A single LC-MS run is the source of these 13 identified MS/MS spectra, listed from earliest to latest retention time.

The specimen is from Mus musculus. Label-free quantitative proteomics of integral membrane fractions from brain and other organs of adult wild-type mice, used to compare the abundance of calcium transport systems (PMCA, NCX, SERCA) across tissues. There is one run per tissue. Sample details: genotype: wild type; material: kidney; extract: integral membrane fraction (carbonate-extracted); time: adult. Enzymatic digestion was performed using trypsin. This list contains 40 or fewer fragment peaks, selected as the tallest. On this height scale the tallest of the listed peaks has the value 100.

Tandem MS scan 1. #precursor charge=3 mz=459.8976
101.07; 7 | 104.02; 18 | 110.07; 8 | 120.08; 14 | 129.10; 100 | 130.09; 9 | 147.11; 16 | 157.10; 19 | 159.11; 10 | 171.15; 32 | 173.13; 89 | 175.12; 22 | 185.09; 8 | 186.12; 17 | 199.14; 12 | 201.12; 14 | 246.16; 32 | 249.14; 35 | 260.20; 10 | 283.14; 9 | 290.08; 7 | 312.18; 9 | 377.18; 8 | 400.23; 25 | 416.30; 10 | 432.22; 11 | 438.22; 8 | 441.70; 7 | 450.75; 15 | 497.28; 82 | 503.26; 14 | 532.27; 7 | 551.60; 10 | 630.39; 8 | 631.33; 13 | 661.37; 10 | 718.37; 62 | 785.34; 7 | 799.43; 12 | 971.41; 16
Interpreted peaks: y1 +R at 175.12 | y2 +A at 246.16 | y4 +AD at 432.22 | y5 +A at 503.26 | b2 +VV at 199.14 | a2 at 171.15 | imm(Q) at 101.07
Candidates, best first:
1. VVATTQM[+15.9949]QAADAR [99%]
Source protein: Aminopeptidase N (Anpep, P97449); Measured neutral mass: 1376.671 Da

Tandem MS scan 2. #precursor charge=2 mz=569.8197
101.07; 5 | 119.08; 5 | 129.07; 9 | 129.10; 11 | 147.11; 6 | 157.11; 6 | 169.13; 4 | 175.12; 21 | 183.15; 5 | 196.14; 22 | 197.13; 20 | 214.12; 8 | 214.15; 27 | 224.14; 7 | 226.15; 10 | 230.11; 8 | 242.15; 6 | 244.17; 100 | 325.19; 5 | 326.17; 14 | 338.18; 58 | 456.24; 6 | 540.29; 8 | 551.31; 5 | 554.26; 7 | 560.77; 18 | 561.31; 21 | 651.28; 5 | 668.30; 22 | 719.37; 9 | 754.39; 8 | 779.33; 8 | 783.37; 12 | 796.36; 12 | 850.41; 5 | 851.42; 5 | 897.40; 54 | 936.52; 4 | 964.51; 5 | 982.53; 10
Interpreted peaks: y1 +R at 175.12 | y9 at 982.53 | b7 at 754.39 | b9 +PI at 964.51 | y1-H2O at 157.11 | a9 at 936.52 | precursor-NH3++ at 561.31 | imm(Q) at 101.07
Candidates, best first:
1. RPSGEQVPIR [90%]
Source protein: Glutamyl aminopeptidase (Enpep, P16406); Measured neutral mass: 1137.625 Da
Another precursor seems to contribute: QITQNTDYR (2+), giving b2 at 242.15 | y2 at 338.18 | y4 at 554.26 | y5 at 668.30 | y6 at 796.36 | y7 at 897.40

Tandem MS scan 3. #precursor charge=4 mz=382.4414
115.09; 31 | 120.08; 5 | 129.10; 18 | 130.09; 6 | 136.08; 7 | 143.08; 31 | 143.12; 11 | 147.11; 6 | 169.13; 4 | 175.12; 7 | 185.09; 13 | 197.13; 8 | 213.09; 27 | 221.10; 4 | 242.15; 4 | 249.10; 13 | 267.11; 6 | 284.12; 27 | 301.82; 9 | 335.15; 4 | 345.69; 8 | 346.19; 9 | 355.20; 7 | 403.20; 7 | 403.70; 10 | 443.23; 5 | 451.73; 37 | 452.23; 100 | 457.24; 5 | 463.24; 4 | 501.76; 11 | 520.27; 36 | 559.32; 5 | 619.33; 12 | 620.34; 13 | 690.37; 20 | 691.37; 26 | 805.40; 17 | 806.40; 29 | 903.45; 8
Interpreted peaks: y1 +K at 147.11 | y5 at 559.32 | b2 +EH at 267.11 | y1-H2O at 129.10 | y1-NH3 at 130.09 | y8-H2O++ at 457.24 | b2-H2O at 249.10 | b4-H2O at 463.24
Candidates, best first:
1. EHLTDEDKLNNAK [90%]
Source protein: Plastin-1 (Pls1, Q3V0K9); Measured neutral mass: 1525.736 Da

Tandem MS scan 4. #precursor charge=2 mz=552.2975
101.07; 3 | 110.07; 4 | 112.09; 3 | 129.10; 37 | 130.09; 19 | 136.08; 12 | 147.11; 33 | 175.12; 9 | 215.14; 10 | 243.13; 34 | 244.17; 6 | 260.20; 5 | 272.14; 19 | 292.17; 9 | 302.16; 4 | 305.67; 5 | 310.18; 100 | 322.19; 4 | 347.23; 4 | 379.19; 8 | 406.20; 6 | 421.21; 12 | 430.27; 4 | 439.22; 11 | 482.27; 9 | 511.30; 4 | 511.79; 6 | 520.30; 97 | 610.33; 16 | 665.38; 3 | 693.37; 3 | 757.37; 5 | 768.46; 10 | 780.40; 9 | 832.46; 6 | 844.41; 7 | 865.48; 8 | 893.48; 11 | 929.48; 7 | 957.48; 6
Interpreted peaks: y1 +K at 147.11 | y2 +L at 260.20 | y3 +S at 347.23 | y7 at 832.46 | b2 +RD at 272.14 | b4 +PI at 482.27 | b5 +Q at 610.33 | b5++ at 305.67 | b6 +M[+15.9949] at 757.37 | b6++ at 379.19 | b7 +S at 844.41 | b8 +L at 957.48 | y1-H2O at 129.10 | y1-NH3 at 130.09 | y4-CH4SO at 430.27 | y7-CH4SO at 768.46 | y8-H2O at 929.48 | b6-CH4SO at 693.37 | b7-CH4SO at 780.40 | precursor-CH4SO++ at 520.30 | imm(Q) at 101.07 | imm(R-NH3) at 112.09
Candidates, best first:
1. RDPIQM[+15.9949]SLK [99%]
Source protein: Amino acid transporter heavy chain SLC3A1 (Slc3a1, Q91WV7); Measured neutral mass: 1102.580 Da

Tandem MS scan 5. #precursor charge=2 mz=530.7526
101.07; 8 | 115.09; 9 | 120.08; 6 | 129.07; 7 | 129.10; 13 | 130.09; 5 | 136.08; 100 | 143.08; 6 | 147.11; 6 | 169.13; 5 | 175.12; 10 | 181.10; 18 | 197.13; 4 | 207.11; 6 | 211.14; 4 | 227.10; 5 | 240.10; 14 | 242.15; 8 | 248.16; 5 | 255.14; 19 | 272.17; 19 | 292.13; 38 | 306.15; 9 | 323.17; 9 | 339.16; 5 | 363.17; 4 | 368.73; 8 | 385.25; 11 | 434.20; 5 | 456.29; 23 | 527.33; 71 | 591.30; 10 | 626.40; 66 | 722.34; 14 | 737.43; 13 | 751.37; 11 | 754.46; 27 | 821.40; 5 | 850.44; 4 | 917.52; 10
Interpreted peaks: y1 +K at 147.11 | y2 +T at 248.16 | y5 +DEV at 591.30 | y6 +M at 722.34 | y7 +V at 821.40 | b2 +[-17.0265]-QQ at 240.10 | b3 +V at 339.16 | y1-H2O at 129.10 | y1-NH3 at 130.09 | imm(Q) at 101.07
Candidates, best first:
1. [-17.0265]-QQVMDEVTK [90%]
Source protein: Mitochondrial calcium uniporter regulator 1 (Mcur1, Q9CXD6); Measured neutral mass: 1059.491 Da
Another precursor seems to contribute: AAYQVAALPR (2+), giving b2 at 143.08 | y1 at 175.12 | y2 at 272.17 | b3 at 306.15 | y3 at 385.25 | b4 at 434.20 | y4 at 456.29 | y5 at 527.33 | y6 at 626.40 | y7 at 754.46 | y8 at 917.52

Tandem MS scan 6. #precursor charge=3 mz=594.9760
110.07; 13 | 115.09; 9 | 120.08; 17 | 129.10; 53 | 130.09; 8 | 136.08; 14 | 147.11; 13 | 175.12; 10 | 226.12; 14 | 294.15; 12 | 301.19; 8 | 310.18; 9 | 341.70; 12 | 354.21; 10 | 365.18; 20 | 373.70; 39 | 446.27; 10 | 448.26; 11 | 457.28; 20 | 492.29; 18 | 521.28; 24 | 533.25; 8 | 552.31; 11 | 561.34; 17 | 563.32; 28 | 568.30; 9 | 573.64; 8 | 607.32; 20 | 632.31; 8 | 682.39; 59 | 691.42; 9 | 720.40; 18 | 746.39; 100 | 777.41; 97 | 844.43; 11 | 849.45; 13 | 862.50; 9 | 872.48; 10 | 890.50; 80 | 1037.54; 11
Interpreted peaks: y1 +K at 147.11 | y2 +M[+15.9949] at 294.15 | y3 +A at 365.18 | y5 +GV at 521.28 | y7 +PQ at 746.39 | y7++ at 373.70 | b4 at 448.26 | b5 +L at 561.34 | b7 +TD at 777.41 | b8 +I at 890.50 | b9 +M[+15.9949] at 1037.54 | y1-H2O at 129.10 | y1-NH3 at 130.09 | y3-CH4SO at 301.19 | y5-CH4SO at 457.28 | y6-NH3 at 632.31 | y7-CH4SO at 682.39 | y7-CH4SO++ at 341.70 | b8-H2O at 872.48 | a8 at 862.50 | precursor-CH4SO+++ at 573.64 | internal PQ at 226.12 | imm(Y) at 136.08
Candidates, best first:
1. KGVYLTDIM[+15.9949]PQGVAM[+15.9949]K [99%]
Source protein: Na(+)/H(+) exchange regulatory cofactor NHE-RF3 (Pdzk1, Q9JIL4); Measured neutral mass: 1781.906 Da

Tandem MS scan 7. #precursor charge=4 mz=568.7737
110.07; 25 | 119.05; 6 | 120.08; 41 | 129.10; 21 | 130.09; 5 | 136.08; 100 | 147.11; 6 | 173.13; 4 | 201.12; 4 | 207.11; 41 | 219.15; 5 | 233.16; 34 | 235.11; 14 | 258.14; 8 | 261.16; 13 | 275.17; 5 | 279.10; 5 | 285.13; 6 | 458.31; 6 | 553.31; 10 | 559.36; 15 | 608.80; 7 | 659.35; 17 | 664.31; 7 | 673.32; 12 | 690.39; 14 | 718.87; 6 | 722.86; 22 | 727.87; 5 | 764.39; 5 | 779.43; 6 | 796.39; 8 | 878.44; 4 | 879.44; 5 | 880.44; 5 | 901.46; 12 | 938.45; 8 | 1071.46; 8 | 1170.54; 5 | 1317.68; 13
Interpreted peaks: y4 at 458.31 | y5 +T at 559.36 | y6 +M at 690.39 | y10++ at 553.31 | y12 +PD at 1317.68 | y12++ at 659.35 | y13++ +H at 727.87 | y16++ +SAF at 880.44 | b2 +YA at 235.11 | y13-H2O++ at 718.87 | a2 at 207.11 | internal EK at 258.14 | internal YD at 279.10 | internal FH at 285.13 | imm(H) at 110.07 | imm(F) at 120.08 | imm(Y) at 136.08
Candidates, best first:
1. YAYDSAFHPDTGEKMTLIGR [90%]
Source protein: Sideroflexin-1 (Sfxn1, Q99JR1); Measured neutral mass: 2271.066 Da

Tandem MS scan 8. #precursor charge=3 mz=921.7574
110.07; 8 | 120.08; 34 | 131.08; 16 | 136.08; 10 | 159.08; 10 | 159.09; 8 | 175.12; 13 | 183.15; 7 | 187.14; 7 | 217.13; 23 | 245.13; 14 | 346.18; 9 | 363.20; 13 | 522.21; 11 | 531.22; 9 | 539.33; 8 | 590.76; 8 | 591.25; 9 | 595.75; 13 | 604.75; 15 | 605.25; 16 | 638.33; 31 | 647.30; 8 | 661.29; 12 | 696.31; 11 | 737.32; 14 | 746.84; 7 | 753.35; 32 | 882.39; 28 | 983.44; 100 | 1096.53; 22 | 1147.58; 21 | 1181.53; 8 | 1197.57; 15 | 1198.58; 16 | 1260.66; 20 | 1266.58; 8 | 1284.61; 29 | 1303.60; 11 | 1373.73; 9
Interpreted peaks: y1 +R at 175.12 | y3 +ST at 363.20 | y5 +FQ at 638.33 | y6 +D at 753.35 | y7 +E at 882.39 | y8 +T at 983.44 | y9 +I at 1096.53 | y10 +T at 1197.57 | y11 +S at 1284.61 | b2 +SA at 159.08 | y3-NH3 at 346.18 | y11-H2O at 1266.58 | a2 at 131.08 | internal PF-CO at 217.13 | internal PF at 245.13 | imm(H) at 110.07 | imm(F) at 120.08
Candidates, best first:
1. SAPFTTEC[+57.0215]HSTFISTITEDFQSTR [90%]
Source protein: Leucine-rich repeat-containing protein 19 (Lrrc19, Q8BZT5); Measured neutral mass: 2762.250 Da

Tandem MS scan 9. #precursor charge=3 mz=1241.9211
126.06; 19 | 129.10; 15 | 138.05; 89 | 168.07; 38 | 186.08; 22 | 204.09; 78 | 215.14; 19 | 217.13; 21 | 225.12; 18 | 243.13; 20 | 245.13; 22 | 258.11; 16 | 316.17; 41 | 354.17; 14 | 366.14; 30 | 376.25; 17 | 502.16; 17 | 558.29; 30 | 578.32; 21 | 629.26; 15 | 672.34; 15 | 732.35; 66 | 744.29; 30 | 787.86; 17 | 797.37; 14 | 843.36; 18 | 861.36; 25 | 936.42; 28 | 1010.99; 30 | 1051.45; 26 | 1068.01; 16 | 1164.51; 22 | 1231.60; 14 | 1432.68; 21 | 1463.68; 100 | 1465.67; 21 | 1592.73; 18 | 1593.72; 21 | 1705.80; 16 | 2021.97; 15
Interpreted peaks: y3 +TKK at 376.25 | y5 +SD at 578.32 | y8 +NED at 936.42 | y9 +D at 1051.45 | y13 at 1463.68 | y13++ at 732.35 | y14 +E at 1592.73 | y15 +L at 1705.80 | y18++ +PFA at 1010.99 | y19++ +N at 1068.01 | b2 +EL at 243.13 | b7 at 861.36 | y1-H2O at 129.10 | y14-H2O++ at 787.86 | b2-H2O at 225.12 | b3-H2O at 354.17 | b5-H2O at 629.26 | b6-H2O at 744.29 | b7-CH4SO at 797.37 | b7-H2O at 843.36 | a2 at 215.14 | internal PF-CO at 217.13 | internal PF at 245.13 | internal EQ at 258.11 | internal PFA at 316.17 | internal PFALE at 558.29 | y14 isotope at 1593.72
Candidates, best first:
1. ELEQM[+15.9949]DVSSEVNIVNPFALEPTTLDNEDSDTKK [90%]
Source protein: Excitatory amino acid transporter 3 (Slc1a1, P51906); Measured neutral mass: 3722.741 Da

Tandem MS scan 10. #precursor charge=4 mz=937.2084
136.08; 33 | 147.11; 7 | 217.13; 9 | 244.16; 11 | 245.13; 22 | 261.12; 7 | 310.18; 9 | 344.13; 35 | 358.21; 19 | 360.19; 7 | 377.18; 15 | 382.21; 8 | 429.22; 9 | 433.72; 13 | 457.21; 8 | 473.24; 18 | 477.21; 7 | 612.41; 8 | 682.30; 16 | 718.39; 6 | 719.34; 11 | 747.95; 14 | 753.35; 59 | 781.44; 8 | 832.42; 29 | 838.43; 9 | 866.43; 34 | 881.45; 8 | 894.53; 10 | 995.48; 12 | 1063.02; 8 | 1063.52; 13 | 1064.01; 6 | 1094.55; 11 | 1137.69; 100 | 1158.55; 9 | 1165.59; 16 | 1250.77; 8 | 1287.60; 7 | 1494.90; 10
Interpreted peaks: y1 +K at 147.11 | y2 +Y at 310.18 | y3 +Y at 473.24 | y6 +PYV at 832.42 | y7 +Y at 995.48 | y8 +Y at 1158.55 | y9 +E at 1287.60 | y17++ at 1063.02 | b7 at 682.30 | b8 +A at 753.35 | b8++ at 377.18 | b9 +I at 866.43 | b9++ at 433.72 | b11 +ID at 1094.55 | b12 +A at 1165.59 | internal YP at 261.12 | internal PMD at 344.13 | internal PYV at 360.19 | internal PGLN at 382.21 | internal PMDI at 457.21 | imm(Y) at 136.08 | y17++ isotope at 1063.52
Candidates, best first:
1. HLDSSAAAIIDAPMDIPGLNLSQQEYYPYVYYK [90%]
Source protein: V-type proton ATPase subunit C 1 (Atp6v1c1, Q9Z1G3); Measured neutral mass: 3744.804 Da

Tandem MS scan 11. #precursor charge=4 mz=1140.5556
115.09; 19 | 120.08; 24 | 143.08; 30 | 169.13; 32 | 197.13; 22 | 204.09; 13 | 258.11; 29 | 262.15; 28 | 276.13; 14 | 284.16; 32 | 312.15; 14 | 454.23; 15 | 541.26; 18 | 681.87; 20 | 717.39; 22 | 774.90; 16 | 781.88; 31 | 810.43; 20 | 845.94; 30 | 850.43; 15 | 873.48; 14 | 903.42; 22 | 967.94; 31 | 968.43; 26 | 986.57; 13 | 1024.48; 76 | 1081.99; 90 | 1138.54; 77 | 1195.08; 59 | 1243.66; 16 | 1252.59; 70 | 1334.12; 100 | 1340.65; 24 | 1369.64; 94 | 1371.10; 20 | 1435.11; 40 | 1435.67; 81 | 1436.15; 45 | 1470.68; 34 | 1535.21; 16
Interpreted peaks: y2 +SR at 262.15 | y8 at 850.43 | y13++ at 781.88 | y15++ +QD at 903.42 | y16++ +E at 967.94 | y17++ +I at 1024.48 | y18++ +D at 1081.99 | y19++ +L at 1138.54 | y20++ +L at 1195.08 | y21++ +D at 1252.59 | y22++ +Y at 1334.12 | y23++ +A at 1369.64 | y25++ +AM at 1470.68 | b2 +AA at 143.08 | b3 +D at 258.11 | b5 +PV at 454.23 | b6 +S at 541.26 | b12 at 1243.66 | b15++ +TFQ at 810.43 | b16++ +A at 845.94 | a2 at 115.09 | internal PV-CO at 169.13 | internal PV at 197.13 | internal FQ at 276.13 | internal PVS at 284.16 | internal DPV at 312.15 | imm(F) at 120.08
Candidates, best first:
1. AADPVSPLLHELTFQAMAYDLLDIEQDTYRYETTGLSESR [90%]
Source protein: Syntaxin-binding protein 2 (Stxbp2, Q64324); Measured neutral mass: 4558.193 Da

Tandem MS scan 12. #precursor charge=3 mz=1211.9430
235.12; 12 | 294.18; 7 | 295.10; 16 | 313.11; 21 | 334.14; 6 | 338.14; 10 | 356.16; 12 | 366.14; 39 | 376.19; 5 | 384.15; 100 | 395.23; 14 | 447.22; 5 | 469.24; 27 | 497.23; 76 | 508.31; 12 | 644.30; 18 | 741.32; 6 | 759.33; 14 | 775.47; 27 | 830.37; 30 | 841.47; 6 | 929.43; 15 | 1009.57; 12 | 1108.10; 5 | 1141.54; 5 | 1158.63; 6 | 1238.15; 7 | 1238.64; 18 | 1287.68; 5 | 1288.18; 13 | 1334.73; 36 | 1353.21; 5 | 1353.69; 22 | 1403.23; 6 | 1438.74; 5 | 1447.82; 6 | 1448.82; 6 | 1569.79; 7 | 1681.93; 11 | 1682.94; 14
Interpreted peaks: y2 +FK at 294.18 | y3 +T at 395.23 | y4 +L at 508.31 | y7 +PGI at 775.47 | y9 +SF at 1009.57 | y12 +PLD at 1334.73 | y13 +L at 1447.82 | y15 +PH at 1681.93 | y15++ at 841.47 | y22++ at 1238.15 | y23++ +V at 1287.68 | b3 +[-17.0265]-QNS at 313.11 | b4 +A at 384.15 | b5 +I at 497.23 | b6 +F at 644.30 | b7 +D at 759.33 | b8 +A at 830.37 | b9 +V at 929.43 | b3-H2O at 295.10 | b4-H2O at 366.14 | b7-H2O at 741.32 | b11-H2O at 1141.54 | a4 at 356.16 | a5 at 469.24 | internal PH at 235.12 | internal FDA at 334.14 | internal IFD at 376.19 | internal AIFD at 447.22 | y22++ isotope at 1238.64 | y23++ isotope at 1288.18 | y13 isotope at 1448.82 | y15 isotope at 1682.94
Candidates, best first:
1. [-17.0265]-QNSAIFDAVMVC[+57.0215]TGFLTNPHLPLDSFPGILTFK [99%]
Source protein: Flavin-containing monooxygenase 1 (Fmo1, P50285); Measured neutral mass: 3632.807 Da

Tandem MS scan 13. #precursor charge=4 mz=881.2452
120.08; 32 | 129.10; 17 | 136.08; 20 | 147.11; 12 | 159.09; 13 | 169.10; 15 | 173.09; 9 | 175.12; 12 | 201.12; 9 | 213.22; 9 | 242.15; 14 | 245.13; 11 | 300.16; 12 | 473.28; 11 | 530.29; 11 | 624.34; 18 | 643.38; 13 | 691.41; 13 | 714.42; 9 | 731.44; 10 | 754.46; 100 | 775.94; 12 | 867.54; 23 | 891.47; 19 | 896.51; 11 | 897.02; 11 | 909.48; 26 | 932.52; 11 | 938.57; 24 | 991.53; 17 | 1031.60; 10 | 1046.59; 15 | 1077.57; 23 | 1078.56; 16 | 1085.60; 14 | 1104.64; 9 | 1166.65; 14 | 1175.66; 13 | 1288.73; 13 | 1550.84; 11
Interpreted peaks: y1 +K at 147.11 | y6 at 691.41 | y8 +YH at 991.53 | y9 +L at 1104.64 | y10 +A at 1175.66 | y11 +L at 1288.73 | y13 +YV at 1550.84 | y13++ at 775.94 | y15++ +LQ at 896.51 | y21++ at 1166.65 | b2 +LS at 201.12 | b12 at 909.48 | b14 +PA at 1077.57 | y1-H2O at 129.10 | b12-H2O at 891.47 | internal ALG at 242.15 | internal ALD at 300.16 | imm(F) at 120.08 | imm(Y) at 136.08
Candidates, best first:
1. LSLGGGPGGAAAPALGALDLALQYVLALYHGQVFLK [90%]
Source protein: Transmembrane protein 229A (Tmem229a, B9EJI9); Measured neutral mass: 3520.952 Da